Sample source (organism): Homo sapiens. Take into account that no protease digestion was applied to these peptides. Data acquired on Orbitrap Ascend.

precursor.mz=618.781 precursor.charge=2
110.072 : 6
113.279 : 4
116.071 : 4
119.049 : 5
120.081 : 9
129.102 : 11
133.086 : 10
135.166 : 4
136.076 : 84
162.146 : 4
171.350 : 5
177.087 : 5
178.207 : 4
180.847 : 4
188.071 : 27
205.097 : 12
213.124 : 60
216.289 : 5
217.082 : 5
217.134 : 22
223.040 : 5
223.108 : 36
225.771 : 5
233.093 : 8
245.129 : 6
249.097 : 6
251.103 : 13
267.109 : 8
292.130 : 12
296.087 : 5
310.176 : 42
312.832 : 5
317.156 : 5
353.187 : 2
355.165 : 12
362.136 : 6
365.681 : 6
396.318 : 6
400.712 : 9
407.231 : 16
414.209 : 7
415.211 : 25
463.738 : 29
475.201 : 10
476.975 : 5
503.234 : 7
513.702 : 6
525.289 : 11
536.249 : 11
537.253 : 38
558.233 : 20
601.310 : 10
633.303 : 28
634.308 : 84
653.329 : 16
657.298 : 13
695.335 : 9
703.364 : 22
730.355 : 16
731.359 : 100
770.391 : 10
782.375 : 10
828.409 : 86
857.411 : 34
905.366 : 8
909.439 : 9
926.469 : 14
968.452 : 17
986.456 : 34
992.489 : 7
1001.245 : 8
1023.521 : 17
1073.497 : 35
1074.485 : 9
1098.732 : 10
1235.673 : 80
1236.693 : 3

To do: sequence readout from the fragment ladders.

The precursor ion (m/z 618.781, charge 2+) has a neutral mass of 1235.547 Da.

The y series goes from the C-terminus, and its starting value is water plus a proton (19.018):
y1 205.097: +186.079 = W
y2 292.130: +87.033 = S
y4 558.233: +266.103 = possibly E + H (order not shown)
y5 657.298: +99.065 = V
y6 770.391: +113.093 = L/I
y7 857.411: +87.020 = S
y8 986.456: +129.045 = E
y9 1073.497: +87.041 = S
MH+ minus the last y ion: 163.06 = Y

Result: YSESLV[266.103]SW, incomplete where a mass is shown. Leu and Ile weigh the same, so both are written L.

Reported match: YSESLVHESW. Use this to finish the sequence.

266.103 = HE (calculated 266.102)
The whole peptide comes to 1235.546 Da, against 1235.547 measured.

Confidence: firm
Peak identities: 136.076 [imm. Y], 537.253 [y9 2+], 223.108 [a2], 1073.497 [y9], 986.456 [y8], 857.411 [y7], 558.233 [y4], 968.452 [y8-H2O], 657.298 [y5], 251.103 [b2], 292.130 [y2], 205.097 [y1], 770.391 [y6], 233.093 [b2-H2O], 362.136 [b3-H2O], 110.072 [imm. H]